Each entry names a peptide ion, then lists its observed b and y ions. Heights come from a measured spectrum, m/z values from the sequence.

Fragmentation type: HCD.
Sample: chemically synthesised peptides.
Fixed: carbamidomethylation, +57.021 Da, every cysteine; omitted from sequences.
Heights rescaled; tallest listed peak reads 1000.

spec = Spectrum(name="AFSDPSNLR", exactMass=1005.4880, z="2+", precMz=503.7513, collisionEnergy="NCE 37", data=[(175.1190, 70, "y1+"), (219.1128, 120, "b2+"), (288.2030, 10, "y2+"), (293.6690, 80, "y5++"), (306.1448, 10, "b3+"), (402.2459, 20, "y3+"), (489.2780, 50, "y4+"), (586.3307, 1000, "y5+"), (701.3577, 50, "y6+"), (788.3897, 160, "y7+")])

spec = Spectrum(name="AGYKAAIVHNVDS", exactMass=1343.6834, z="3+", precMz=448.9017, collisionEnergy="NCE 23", data=[(106.0499, 350, "y1+"), (129.0659, 20, "b2+"), (221.0768, 90, "y2+"), (281.6528, 20, "b6++"), (420.2242, 20, "b4+"), (456.2585, 90, "b9++"), (491.2613, 30, "b5+"), (513.2800, 330, "b10++"), (527.2880, 10, "y10++"), (562.2984, 130, "b6+"), (562.8142, 300, "b11++"), (620.3276, 1000, "b12++"), (637.3304, 20, "y12++"), (670.3155, 10, "y6+"), (675.3824, 50, "b7+"), (774.4509, 40, "b8+")])

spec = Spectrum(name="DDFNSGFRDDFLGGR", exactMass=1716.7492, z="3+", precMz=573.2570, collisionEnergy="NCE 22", data=[(201.6266, 10, "y4++"), (231.0612, 320, "b2+"), (289.1619, 190, "y3+"), (378.1296, 100, "b3+"), (402.2459, 110, "y4+"), (468.2383, 90, "y8++"), (470.2014, 10, "b8++"), (492.1725, 70, "b4+"), (541.7725, 60, "y9++"), (549.3143, 70, "y5+"), (570.2833, 430, "y10++"), (579.2045, 70, "b5+"), (585.2283, 40, "b10++"), (613.7993, 760, "y11++"), (658.7626, 20, "b11++"), (670.8207, 1000, "y12++"), (744.3549, 990, "y13++"), (779.3682, 20, "y7+"), (801.8684, 40, "y14++"), (1169.4495, 10, "b10+"), (1316.5178, 10, "b11+")])

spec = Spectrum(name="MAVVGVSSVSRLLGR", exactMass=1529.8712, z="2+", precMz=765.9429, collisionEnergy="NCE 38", data=[(175.1190, 275, "y1+"), (203.0849, 1000, "b2+"), (232.1404, 75, "y2+"), (302.1533, 675, "b3+"), (345.2245, 50, "y3+"), (401.2217, 25, "b4+"), (444.2747, 25, "y8++"), (458.2432, 125, "b5+"), (458.3085, 75, "y4+"), (487.7907, 50, "y9++"), (565.8356, 75, "y11++"), (615.3699, 175, "y12++"), (664.9041, 175, "y13++"), (700.4226, 100, "y14++"), (974.5742, 250, "y9+"), (1073.6426, 125, "y10+"), (1130.6641, 125, "y11+"), (1229.7324, 75, "y12+"), (1356.7667, 50, "b14+")])

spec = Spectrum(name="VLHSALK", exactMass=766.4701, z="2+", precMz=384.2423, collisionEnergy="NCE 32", data=[(147.1128, 570, "y1+"), (213.1598, 110, "b2+"), (260.1969, 200, "y2+"), (278.1661, 1000, "y5++"), (331.2340, 260, "y3+"), (334.7081, 360, "y6++"), (350.2187, 240, "b3+"), (418.2660, 760, "y4+"), (508.2878, 130, "b5+"), (555.3250, 870, "y5+"), (621.3719, 20, "b6+"), (668.4090, 230, "y6+")])

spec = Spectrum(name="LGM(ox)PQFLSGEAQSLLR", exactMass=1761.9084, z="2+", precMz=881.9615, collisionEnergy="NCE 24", data=[(171.1128, 20, "b2+"), (175.1190, 40, "y1+"), (288.2030, 30, "y2+"), (318.1482, 240, "b3+"), (401.2871, 20, "y3+"), (488.3191, 60, "y4+"), (543.2595, 70, "b5+"), (616.3777, 40, "y5+"), (674.8646, 10, "y12++"), (687.4148, 80, "y6+"), (690.3279, 130, "b6+"), (723.3910, 1000, "y13++"), (796.9087, 160, "y14++"), (803.4120, 130, "b7+"), (816.4574, 30, "y7+"), (825.4194, 20, "y15++"), (873.4789, 230, "y8+"), (890.4440, 40, "b8+"), (960.5109, 400, "y9+"), (1073.5950, 260, "y10+"), (1076.5081, 20, "b10+"), (1220.6633, 190, "y11+"), (1275.6038, 20, "b12+"), (1348.7219, 30, "y12+"), (1445.7747, 460, "y13+"), (1588.8040, 10, "b15+")])

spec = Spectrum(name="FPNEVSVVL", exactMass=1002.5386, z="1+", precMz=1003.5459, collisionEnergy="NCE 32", data=[(231.1703, 40, "y2+"), (245.1284, 210, "b2+"), (359.1714, 200, "b3+"), (488.2140, 1000, "b4+"), (587.2824, 580, "b5+"), (674.3144, 340, "b6+"), (773.3828, 220, "b7+"), (872.4512, 90, "b8+")])

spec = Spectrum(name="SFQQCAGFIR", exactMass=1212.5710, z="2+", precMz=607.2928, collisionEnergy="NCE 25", data=[(175.1190, 210, "y1+"), (235.1077, 460, "b2+"), (288.2030, 220, "y2+"), (362.1840, 80, "y6++"), (363.1663, 270, "b3+"), (426.2133, 40, "y7++"), (435.2714, 140, "y3+"), (490.2426, 760, "y8++"), (491.2249, 140, "b4+"), (492.2929, 600, "y4+"), (563.3300, 490, "y5+"), (563.7767, 130, "y9++"), (651.2555, 70, "b5+"), (722.2927, 30, "b6+"), (723.3607, 810, "y6+"), (779.3141, 20, "b7+"), (851.4193, 1000, "y7+"), (926.3825, 30, "b8+"), (979.4778, 490, "y8+"), (1039.4666, 20, "b9+")])

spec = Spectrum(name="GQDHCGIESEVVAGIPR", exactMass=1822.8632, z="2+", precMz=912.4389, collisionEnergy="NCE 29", data=[(175.1190, 100, "y1+"), (186.0873, 50, "b2+"), (272.1717, 410, "y2+"), (438.1732, 460, "b4+"), (442.2773, 250, "y4+"), (513.3143, 340, "y5+"), (598.2038, 320, "b5+"), (612.3828, 240, "y6+"), (655.2253, 90, "b6+"), (711.4512, 210, "y7+"), (762.3854, 770, "y14++"), (768.3093, 290, "b7+"), (819.8989, 320, "y15++"), (840.4938, 90, "y8+"), (883.9282, 90, "y16++"), (897.3519, 230, "b8+"), (927.5258, 350, "y9+"), (1056.5684, 780, "y10+"), (1169.6525, 110, "y11+"), (1212.4950, 230, "b11+"), (1226.6740, 1000, "y12+"), (1311.5634, 130, "b12+"), (1382.6005, 100, "b13+"), (1386.7046, 1000, "y13+"), (1439.6219, 70, "b14+"), (1552.7061, 170, "b15+")])

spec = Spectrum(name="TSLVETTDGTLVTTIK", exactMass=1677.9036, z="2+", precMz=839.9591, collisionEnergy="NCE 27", data=[(147.1128, 70, "y1+"), (189.0870, 140, "b2+"), (260.1969, 60, "y2+"), (302.1711, 760, "b3+"), (361.2445, 110, "y3+"), (401.2395, 390, "b4+"), (462.2922, 390, "y4+"), (530.2820, 150, "b5+"), (561.3607, 140, "y5+"), (575.3217, 10, "y11++"), (631.3297, 50, "b6+"), (639.8430, 20, "y12++"), (674.4447, 90, "y6+"), (689.3772, 40, "y13++"), (732.3774, 10, "b7+"), (745.9193, 40, "y14++"), (775.4924, 60, "y7+"), (832.5139, 310, "y8+"), (847.4044, 30, "b8+"), (947.5408, 330, "y9+"), (1005.4735, 20, "b10+"), (1048.5885, 500, "y10+"), (1118.5576, 20, "b11+"), (1149.6361, 770, "y11+"), (1217.6260, 20, "b12+"), (1278.6787, 1000, "y12+"), (1377.7472, 320, "y13+"), (1490.8312, 30, "y14+")])

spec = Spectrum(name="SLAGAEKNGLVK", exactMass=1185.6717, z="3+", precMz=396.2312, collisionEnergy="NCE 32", data=[(147.1128, 1000, "y1+"), (201.1234, 610, "b2+"), (246.1812, 350, "y2+"), (329.1819, 20, "b4+"), (329.7159, 40, "y6++"), (359.2653, 40, "y3+"), (394.2372, 100, "y7++"), (416.2867, 150, "y4+"), (429.7558, 250, "y8++"), (458.2665, 730, "y9++"), (493.7851, 670, "y10++"), (530.3297, 450, "y5+"), (550.3271, 30, "y11++"), (658.4246, 490, "y6+"), (787.4672, 290, "y7+"), (858.5043, 140, "y8+"), (915.5258, 140, "y9+"), (986.5629, 20, "y10+")])